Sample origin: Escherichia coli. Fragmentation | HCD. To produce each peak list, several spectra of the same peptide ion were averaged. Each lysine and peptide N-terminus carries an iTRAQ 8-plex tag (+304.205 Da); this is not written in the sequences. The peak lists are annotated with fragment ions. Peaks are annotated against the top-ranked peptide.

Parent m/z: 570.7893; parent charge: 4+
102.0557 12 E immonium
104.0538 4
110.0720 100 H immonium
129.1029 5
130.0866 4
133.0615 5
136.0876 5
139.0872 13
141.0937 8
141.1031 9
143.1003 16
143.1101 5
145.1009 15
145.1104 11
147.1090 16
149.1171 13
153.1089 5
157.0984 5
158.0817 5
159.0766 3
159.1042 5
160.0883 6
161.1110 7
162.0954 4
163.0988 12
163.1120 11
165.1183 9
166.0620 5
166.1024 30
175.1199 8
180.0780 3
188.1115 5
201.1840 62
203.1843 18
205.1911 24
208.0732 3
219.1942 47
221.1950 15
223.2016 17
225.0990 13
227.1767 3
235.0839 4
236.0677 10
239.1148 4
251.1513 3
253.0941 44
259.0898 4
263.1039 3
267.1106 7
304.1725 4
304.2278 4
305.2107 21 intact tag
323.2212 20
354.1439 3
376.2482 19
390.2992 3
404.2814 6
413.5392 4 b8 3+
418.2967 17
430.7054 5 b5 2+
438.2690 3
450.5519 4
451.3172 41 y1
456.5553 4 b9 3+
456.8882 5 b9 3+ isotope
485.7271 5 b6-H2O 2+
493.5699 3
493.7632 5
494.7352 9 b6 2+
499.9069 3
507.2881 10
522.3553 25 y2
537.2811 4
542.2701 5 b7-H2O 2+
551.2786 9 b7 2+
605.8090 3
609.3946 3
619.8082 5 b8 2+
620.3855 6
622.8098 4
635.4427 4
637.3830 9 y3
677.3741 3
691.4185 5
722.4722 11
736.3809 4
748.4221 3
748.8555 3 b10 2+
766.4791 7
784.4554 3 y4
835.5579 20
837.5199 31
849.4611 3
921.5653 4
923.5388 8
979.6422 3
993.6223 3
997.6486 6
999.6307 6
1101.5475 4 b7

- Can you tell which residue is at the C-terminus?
  Lysine, i.e. K.

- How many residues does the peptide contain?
  14 amino acid residues.

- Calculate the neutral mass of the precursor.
  2279.128 Da = 4 × (m/z − 1.00728).

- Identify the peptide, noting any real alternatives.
  1) DHTSDQLHEEFDAK [99%]